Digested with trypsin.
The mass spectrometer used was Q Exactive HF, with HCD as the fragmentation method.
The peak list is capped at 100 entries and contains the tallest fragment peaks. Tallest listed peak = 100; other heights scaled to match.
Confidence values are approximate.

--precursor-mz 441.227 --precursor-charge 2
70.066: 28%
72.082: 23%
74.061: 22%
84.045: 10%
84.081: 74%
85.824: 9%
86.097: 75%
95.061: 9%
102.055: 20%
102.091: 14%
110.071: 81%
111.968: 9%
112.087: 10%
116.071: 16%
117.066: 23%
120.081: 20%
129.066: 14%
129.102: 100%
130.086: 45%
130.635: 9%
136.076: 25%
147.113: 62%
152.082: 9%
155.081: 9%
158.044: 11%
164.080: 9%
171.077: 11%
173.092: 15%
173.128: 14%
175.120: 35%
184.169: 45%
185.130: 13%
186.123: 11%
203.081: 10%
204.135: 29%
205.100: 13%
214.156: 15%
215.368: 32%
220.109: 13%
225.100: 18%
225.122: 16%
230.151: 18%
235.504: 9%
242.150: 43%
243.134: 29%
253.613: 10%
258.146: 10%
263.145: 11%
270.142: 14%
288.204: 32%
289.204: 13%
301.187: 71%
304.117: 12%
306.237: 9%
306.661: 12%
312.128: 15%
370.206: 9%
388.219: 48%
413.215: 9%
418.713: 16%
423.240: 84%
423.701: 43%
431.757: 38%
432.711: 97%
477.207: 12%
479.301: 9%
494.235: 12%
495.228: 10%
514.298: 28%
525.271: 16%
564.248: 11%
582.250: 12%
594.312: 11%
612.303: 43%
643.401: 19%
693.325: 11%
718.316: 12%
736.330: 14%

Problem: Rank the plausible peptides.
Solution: TPASHSPGK
Match probability: 98%

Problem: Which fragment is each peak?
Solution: 147.11: y1; 204.14: y2; 301.19: y3; 388.22: y4; 525.27: y5; 263.15: y5++; 612.30: y6; 306.66: y6++; 270.14: b3; 494.24: b5; 129.10: y1-H2O; 130.09: y1-NH3; 186.12: y2-H2O; 370.21: y4-H2O; 74.06: a1; 242.15: a3; 432.71: precursor-NH3++; 312.13: internal-SHS; 70.07: immonium P; 84.08: immonium K-NH3; 110.07: immonium H

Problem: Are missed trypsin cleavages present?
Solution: No missed sites.

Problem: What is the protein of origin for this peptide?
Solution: Microtubule-associated tumor suppressor candidate 2 homolog (Mtus2, Q3UHD3), residues 212 to 220.